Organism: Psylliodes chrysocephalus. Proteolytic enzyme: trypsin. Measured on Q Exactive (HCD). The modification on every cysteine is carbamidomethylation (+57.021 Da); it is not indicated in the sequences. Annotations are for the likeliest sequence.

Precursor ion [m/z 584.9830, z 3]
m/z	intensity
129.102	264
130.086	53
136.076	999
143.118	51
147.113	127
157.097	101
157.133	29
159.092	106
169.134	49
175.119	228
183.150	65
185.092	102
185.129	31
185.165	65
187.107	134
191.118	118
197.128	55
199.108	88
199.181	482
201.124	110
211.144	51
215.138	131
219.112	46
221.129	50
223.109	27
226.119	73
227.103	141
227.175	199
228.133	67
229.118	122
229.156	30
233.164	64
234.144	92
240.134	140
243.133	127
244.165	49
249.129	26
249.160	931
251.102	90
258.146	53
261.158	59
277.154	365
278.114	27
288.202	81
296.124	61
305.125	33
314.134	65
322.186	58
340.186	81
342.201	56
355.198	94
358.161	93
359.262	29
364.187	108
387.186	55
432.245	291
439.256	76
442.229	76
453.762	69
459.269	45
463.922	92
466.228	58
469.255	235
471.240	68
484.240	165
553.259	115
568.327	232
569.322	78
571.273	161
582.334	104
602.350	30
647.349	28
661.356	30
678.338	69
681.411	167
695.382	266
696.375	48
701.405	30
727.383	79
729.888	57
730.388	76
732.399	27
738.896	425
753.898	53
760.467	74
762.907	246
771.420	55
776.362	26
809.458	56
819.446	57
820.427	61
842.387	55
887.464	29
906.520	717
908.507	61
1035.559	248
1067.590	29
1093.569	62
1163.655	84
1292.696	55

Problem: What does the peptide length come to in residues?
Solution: Residues: 14.

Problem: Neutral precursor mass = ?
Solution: That works out to 1751.927 Da: (m/z − 1.00728) × 3.

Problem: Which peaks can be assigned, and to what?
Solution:
immonium Y: 136.076
internal SP-CO: 157.097
y1: 175.119
internal SP: 185.092
internal PE-CO: 199.108
internal YS-CO: 223.109
internal PQ: 226.119
internal PE: 227.103
internal EK-H2O: 240.134
a2: 249.160
internal YS: 251.102
internal EK: 258.146
b2: 277.154
internal SPE-H2O: 296.124
internal SPE: 314.134
y2: 322.186
internal PEK: 355.198
b3: 364.187
internal EKE: 387.186
internal SPEK: 442.229
y7++: 453.762
y11+++: 463.922
y3: 469.255
internal PEKE: 484.240
y4: 568.327
y9++: 582.334
y5: 681.411
y11++: 695.382
y12-H2O++: 729.888
y12-NH3++: 730.388
y12++: 738.896
y6: 809.458
y13++: 820.427
y7: 906.520
y8: 1035.559
y9: 1163.655
y10: 1292.696

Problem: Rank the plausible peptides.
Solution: LYSPEKEPQLVFFR
How sure: firm
Not ruled out: none close